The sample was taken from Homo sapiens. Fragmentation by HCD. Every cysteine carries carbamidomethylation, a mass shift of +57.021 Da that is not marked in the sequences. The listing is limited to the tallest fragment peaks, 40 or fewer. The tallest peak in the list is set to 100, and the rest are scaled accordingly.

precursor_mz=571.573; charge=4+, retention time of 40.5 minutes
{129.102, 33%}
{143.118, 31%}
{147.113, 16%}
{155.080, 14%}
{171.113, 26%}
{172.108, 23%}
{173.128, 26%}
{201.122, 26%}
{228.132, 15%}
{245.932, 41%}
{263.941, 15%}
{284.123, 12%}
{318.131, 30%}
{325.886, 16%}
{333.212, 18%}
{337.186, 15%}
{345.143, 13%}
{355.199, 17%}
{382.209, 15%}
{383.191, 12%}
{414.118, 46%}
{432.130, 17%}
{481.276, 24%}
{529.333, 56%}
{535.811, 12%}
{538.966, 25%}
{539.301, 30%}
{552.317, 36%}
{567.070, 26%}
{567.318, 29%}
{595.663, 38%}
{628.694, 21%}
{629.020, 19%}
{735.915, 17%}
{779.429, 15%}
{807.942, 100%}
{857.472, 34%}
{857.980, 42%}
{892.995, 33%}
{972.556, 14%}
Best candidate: QATVVAVGSGSKGKGGEIQPVSVK
Confidence in the match: high, 90%
PTMs: none
Formula: C98H171N29O33
Monoisotopic mass: 2282.2594 Da
Explained intensity: 74%
Bond coverage: 9 of 23
From protein: 10 kDa heat shock protein, mitochondrial (HSPE1, P61604)
Protein's organism: Homo sapiens
Observed mass: 2282.263 Da
Residues whose order the peaks leave open: Q1-V4, G10-Q19, P20-V21, S22-V23
Assigned peaks:
y(1)-18: 129.10
int. VA-28: 143.12
y(1): 147.11
int. VA: 171.11
a(2): 172.11
int. TV-28: 173.13
int. TV: 201.12
int. AVG: 228.13
b(3)-17: 284.12
y(3): 333.21
b(4)-18: 382.21
b(4)-17: 383.19
b(5)-18: 481.28
y(5): 529.33
y(17)^3+: 538.97
y(17)^3+ iso1: 539.30
b(6)-18: 552.32
precursor-18^4+: 567.07
precursor-17^4+: 567.32
y(19)^3+: 595.66
y(20)^3+: 628.69
y(15)^2+: 735.92
y(16)^2+: 779.43
y(17)^2+: 807.94
y(18)^2+: 857.47
y(18)^2+ iso1: 857.98
y(19)^2+: 893.00